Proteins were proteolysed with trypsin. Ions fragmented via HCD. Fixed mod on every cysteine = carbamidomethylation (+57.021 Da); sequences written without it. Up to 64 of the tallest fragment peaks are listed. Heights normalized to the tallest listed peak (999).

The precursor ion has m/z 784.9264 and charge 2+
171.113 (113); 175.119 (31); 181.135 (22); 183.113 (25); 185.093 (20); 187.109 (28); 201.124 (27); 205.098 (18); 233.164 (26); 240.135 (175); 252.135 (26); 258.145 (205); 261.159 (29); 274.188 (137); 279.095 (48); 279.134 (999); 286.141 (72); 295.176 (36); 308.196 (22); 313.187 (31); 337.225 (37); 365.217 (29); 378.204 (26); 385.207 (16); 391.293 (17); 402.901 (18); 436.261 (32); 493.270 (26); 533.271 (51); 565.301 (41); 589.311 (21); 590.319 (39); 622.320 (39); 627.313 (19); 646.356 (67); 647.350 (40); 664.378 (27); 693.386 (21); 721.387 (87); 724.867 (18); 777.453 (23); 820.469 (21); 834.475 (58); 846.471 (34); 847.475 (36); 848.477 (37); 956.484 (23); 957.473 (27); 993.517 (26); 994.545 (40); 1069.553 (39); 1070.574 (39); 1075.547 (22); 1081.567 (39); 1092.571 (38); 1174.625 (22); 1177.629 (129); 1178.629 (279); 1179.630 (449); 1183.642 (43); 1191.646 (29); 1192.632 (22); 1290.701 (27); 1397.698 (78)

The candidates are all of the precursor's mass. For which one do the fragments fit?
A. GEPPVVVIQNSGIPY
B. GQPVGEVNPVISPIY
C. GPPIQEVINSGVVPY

C - GPPIQEVINSGVVPY.

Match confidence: good, 90%
Explained peaks:
279.134: y2
721.387: b7
834.475: b8
565.301: internal PPIQE
622.320: b6
1092.571: b11
337.225: a4
365.217: b4
1191.646: b12
1290.701: b13
493.270: b5
252.135: b3
378.204: y3
1174.625: b12-17
1075.547: b11-17
308.196: internal PPI